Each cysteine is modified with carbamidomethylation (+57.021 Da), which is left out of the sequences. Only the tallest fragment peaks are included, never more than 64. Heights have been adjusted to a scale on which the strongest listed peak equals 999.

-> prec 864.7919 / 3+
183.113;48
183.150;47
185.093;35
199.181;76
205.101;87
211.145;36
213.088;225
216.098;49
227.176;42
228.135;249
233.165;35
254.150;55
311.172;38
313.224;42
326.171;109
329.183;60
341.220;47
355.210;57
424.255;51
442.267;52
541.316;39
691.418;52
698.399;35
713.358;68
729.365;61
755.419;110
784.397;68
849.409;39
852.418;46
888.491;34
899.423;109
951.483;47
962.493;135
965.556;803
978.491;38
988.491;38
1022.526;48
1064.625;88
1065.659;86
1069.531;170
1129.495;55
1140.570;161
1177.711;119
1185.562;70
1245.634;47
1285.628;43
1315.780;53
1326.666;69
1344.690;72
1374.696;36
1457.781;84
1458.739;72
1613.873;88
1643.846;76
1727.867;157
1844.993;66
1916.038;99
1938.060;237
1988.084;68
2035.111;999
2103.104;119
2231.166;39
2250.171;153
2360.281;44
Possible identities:
* TMPDLPPQVGVLVELDKENAEVAK (0.90)
Elemental formula: C114H190N28O38S
Theoretical neutral mass: 2591.3517 Da
Precursor mass error: +0.9 ppm
Share of listed intensity explained: 27%
Protein match: Elongation factor Ts (tsf, A0ABY3YYW5)
Position in protein: 159-182
Protein's organism: Streptomyces rimosus
Matched peaks: 2035.111 (y19), 1938.060 (y18), 326.171 (internal-PDL), 1613.873 (y15), 205.101 (a2), 1457.781 (y13), 1344.690 (y12), 1245.634 (y11), 2360.281 (y22), 888.491 (y8)

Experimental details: Biological source: Streptomyces rimosus subsp. rimosus. Recorded for this sample: material: cells. The proteins underwent trypsin digestion. The experiment used Q Exactive HF as its mass spectrometer. Multiply charged fragments may be listed at their singly charged m/z, since the data were charge-deconvoluted.